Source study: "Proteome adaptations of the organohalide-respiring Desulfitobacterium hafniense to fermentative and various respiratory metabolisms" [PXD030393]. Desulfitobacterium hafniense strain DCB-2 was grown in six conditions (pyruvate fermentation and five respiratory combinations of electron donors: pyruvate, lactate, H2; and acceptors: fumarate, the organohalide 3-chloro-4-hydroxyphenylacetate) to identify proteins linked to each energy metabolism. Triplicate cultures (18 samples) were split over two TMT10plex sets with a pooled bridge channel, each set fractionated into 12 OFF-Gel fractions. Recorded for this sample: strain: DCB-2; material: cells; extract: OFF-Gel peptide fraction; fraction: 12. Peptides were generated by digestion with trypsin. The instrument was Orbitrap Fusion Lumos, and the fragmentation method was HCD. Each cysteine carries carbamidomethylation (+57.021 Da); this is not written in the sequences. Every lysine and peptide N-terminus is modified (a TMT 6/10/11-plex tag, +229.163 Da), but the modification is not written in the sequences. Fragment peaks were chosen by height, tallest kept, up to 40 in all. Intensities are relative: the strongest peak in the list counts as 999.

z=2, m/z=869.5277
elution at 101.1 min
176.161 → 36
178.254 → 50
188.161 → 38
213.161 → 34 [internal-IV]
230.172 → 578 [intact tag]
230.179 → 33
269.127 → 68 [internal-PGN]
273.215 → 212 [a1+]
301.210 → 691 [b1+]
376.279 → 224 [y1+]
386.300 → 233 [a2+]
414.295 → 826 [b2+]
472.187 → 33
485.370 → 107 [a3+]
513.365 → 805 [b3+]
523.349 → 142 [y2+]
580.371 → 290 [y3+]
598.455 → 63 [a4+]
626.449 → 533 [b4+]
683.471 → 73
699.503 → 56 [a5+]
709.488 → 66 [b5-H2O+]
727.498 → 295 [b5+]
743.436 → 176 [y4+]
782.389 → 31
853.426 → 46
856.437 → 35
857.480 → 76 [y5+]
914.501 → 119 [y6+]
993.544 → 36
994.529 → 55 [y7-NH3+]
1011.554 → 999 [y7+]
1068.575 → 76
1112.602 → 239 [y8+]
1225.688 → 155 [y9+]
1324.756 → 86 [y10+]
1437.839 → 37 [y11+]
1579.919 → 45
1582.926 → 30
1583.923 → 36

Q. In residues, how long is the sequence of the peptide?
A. 12 residues.

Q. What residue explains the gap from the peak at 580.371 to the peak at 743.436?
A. The gap is 163.065, which matches tyrosine (Y), residue mass 163.063.

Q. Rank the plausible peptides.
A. AIVLTPGNYGFK [0.99]

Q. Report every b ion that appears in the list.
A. b1, b2, b3, b4 and b5.

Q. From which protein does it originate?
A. Cobalt-precorrin-5B C(1)-methyltransferase (cbiD, Q24Q31), residues 212 to 223.